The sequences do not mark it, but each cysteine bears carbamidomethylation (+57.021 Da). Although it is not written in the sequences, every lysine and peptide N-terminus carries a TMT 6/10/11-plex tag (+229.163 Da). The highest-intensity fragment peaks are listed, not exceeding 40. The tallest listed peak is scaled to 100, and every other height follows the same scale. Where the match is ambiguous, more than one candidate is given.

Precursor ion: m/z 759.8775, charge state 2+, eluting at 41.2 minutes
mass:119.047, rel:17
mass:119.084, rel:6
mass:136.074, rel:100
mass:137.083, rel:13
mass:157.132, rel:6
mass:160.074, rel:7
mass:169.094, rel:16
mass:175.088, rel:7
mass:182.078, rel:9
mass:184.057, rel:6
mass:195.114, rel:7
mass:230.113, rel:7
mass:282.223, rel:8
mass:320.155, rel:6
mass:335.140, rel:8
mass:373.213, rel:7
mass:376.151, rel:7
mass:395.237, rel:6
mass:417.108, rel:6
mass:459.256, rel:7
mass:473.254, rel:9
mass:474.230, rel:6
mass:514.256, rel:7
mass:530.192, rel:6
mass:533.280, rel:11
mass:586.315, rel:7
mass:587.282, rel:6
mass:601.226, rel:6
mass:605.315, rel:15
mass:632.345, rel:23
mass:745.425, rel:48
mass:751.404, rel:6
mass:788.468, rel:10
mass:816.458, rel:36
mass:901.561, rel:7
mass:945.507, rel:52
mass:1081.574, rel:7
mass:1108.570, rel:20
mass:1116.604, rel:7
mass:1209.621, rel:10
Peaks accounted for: y1 +Y 182.078, b3 +DST 533.280, b4 +V 632.345, b5 +L 745.425, b6 +A 816.458, b7 +E 945.507, b8 +Y 1108.570, b9 +T 1209.621, a6 788.468, int(TQ) 230.113, immonium Y 136.074
Candidates, best first:
#1 DSTVLAEYTQY 99%
Modified residues: only the fixed ones | Calculated monoisotopic mass: 1517.7452 Da | Precursor mass error: -3.2 ppm | Matched intensity: 59% | Bond coverage: 8 of 10 | From protein: Uncharacterized protein (HaLaN_13487, A0A699Z4E6) | Termini: one end was not made by the enzyme | Residues the ladder does not order: D1-T3

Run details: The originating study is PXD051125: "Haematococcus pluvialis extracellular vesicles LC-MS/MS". The sample was digested using trypsin.